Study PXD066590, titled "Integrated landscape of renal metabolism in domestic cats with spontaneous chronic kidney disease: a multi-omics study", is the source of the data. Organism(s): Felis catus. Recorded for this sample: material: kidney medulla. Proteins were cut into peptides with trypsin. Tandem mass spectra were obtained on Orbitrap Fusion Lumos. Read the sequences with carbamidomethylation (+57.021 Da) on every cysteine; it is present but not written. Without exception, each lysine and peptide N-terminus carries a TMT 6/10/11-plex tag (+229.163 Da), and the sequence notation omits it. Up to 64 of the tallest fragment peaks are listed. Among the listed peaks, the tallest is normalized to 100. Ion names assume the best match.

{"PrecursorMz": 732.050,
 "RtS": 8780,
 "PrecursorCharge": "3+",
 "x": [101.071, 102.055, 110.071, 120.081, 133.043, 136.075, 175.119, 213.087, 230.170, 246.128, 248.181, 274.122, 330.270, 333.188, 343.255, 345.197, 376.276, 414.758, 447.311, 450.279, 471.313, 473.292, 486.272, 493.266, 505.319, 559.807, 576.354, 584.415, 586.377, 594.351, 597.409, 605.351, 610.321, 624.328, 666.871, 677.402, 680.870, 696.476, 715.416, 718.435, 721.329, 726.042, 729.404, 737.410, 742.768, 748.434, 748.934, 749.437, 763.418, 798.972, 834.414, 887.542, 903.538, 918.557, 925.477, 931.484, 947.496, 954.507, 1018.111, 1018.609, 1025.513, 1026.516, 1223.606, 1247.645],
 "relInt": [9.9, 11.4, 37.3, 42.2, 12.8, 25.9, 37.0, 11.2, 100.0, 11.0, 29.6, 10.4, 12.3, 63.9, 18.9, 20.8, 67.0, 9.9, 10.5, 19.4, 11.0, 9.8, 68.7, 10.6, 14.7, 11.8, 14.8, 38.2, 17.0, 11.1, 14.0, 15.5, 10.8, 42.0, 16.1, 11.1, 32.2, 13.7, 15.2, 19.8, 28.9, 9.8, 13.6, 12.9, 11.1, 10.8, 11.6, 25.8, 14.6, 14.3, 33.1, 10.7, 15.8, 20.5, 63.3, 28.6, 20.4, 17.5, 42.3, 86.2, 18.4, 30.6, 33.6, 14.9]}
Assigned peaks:
102.055  immonium E
120.081  immonium F
133.043  immonium C(cam)
175.119  y1
230.170  tag ion
333.188  y3
345.197  b1
486.272  b6^2
559.807  b7^2
624.328  b8^2
680.870  b9^2
721.329  y6
726.042  p-18^3
737.410  b10^2
834.414  y7
925.477  y15^2
931.484  b13^2
947.496  y8
954.507  b6-17
1223.606  y10
1247.645  b8
Peptide: DLRLEDFELLCLDGTR, high
Theoretical neutral mass: 2193.1303 Da; Intensity explained: 46%; Backbone bonds with an ion: 8 of 15; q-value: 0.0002; Species: Felis catus; Precursor neutral mass: 2193.128 Da; Order not fixed by the main ion series: L2-D6, C11-D13, G14-T15